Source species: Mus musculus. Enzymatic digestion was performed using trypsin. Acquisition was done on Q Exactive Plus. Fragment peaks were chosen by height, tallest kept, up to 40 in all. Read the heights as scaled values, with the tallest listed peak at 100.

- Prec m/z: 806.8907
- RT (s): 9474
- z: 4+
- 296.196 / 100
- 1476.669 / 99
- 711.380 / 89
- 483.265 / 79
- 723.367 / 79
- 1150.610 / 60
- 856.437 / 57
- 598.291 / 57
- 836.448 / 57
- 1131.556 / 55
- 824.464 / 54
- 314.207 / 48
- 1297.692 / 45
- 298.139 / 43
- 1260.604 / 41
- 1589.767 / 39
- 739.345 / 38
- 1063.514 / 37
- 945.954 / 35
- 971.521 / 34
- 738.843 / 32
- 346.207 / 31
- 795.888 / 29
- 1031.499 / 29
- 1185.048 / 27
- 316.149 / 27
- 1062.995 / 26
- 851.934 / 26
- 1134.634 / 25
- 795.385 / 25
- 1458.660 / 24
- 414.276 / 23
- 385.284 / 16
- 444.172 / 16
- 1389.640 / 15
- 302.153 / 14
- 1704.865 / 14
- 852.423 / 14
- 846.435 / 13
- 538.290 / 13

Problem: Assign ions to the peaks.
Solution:
y4: 346.207
y5 +H: 483.265
y6 +D: 598.291
y7 +L: 711.380
y8 +I: 824.464
y9 +F: 971.521
y10 +C[Carbamidomethyl]: 1131.556
y11 +E: 1260.604
y12 +E: 1389.640
y13 +S: 1476.669
y13(2+): 738.843
y14 +L: 1589.767
y14(2+): 795.385
y15(2+) +L: 851.934
y17(2+) +GM: 945.954
y19(2+) +SM[Oxidation]: 1062.995
y21(2+) +PF: 1185.048
b3 +VTL: 314.207
b8: 856.437
y13-H2O: 1458.660
b3-H2O: 296.196
GML internal: 302.153
AEEN internal: 444.172
y13(2+) 13C: 739.345
y14(2+) 13C: 795.888

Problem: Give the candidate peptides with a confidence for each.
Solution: {"VTLVAEENPFSM[Oxidation]GMLLSEEC[Carbamidomethyl]FILDHGAAK": 0.95}
Likely also present: DSIFSNLIGQLDYK/2 at m/z 806.91, with b3 316.149, y4 538.290, y6 723.367, y7 836.448, y10 1150.610